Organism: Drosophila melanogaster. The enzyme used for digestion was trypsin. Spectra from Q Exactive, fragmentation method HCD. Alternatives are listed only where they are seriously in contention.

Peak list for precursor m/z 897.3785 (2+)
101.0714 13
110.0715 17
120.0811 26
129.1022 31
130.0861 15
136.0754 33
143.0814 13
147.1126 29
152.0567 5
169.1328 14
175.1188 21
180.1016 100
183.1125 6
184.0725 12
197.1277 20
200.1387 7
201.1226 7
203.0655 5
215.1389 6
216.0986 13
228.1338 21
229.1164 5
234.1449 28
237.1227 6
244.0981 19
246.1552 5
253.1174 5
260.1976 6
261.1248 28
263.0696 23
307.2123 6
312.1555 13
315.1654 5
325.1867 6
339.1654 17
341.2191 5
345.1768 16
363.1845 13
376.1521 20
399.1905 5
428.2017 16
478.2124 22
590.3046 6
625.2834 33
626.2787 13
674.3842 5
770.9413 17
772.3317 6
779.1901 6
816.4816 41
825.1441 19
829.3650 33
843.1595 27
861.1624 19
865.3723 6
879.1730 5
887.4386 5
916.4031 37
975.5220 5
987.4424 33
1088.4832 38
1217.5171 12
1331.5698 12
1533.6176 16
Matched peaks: 147.1126 y1 +K | 234.1449 y2 +S | 363.1845 y3 +E | 478.2124 y4 +D | 625.2834 y5 +F | 829.3650 y7 +GF | 916.4031 y8 +S | 987.4424 y9 +A | 1088.4832 y10 +T | 1217.5171 y11 +E | 1331.5698 y12 +N | 1533.6176 y14 +DS | 261.1248 b2 +LM[+15.9949] | 376.1521 b3 +D | 129.1022 y1-H2O | 130.0861 y1-NH3 | 345.1768 y3-H2O | 197.1277 b2-CH4SO | 312.1555 b3-CH4SO | 865.3723 precursor-CH4SO^2 | 216.0986 int ASG | 120.0811 immonium F
Matches:
1. LM[+15.9949]DSNETASGFFDESK (almost certain, 99%)
Precursor mass error: -2.1 ppm; Cleavages seen: 13 of 15; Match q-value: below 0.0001; Source protein: Nuclear pore complex protein Nup93-1 (Nup93-1, Q9XZ06); Observed mass: 1792.742 Da